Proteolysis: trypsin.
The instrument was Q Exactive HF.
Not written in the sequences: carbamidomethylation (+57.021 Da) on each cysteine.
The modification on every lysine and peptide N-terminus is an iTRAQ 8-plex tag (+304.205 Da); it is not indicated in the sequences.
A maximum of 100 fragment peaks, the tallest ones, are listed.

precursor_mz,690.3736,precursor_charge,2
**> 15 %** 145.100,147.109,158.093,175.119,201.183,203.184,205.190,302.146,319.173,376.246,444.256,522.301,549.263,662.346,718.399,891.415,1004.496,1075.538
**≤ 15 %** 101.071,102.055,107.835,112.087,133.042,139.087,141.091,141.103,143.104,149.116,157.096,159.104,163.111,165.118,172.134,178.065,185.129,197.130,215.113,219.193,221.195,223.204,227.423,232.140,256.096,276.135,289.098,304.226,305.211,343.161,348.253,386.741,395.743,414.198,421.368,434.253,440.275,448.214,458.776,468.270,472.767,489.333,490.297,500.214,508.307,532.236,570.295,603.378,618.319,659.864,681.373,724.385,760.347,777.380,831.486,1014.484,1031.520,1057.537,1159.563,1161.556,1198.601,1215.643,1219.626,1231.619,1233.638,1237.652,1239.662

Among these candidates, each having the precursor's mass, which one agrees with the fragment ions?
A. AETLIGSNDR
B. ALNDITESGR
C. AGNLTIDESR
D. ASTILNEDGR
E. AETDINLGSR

B = ALNDITESGR. The b and y ions that match come to 3 for A, 14 for B, 3 for C, 4 for D and 4 for E.

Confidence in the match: 99%
Fragment annotation: {"175.119": "y1", "232.140": "y2", "319.173": "y3", "448.214": "y4", "549.263": "y5", "662.346": "y6", "777.380": "y7", "891.415": "y8", "1004.496": "y9", "376.246": "b1", "489.333": "b2", "603.378": "b3", "718.399": "b4", "831.486": "b5", "158.093": "y1-NH3", "215.113": "y2-NH3", "302.146": "y3-NH3", "532.236": "y5-NH3", "760.347": "y7-NH3", "348.253": "a1", "681.373": "precursor-H2O++", "343.161": "internal LND", "102.055": "Imm-E", "112.087": "Imm-R-NH3", "305.211": "whole tag"}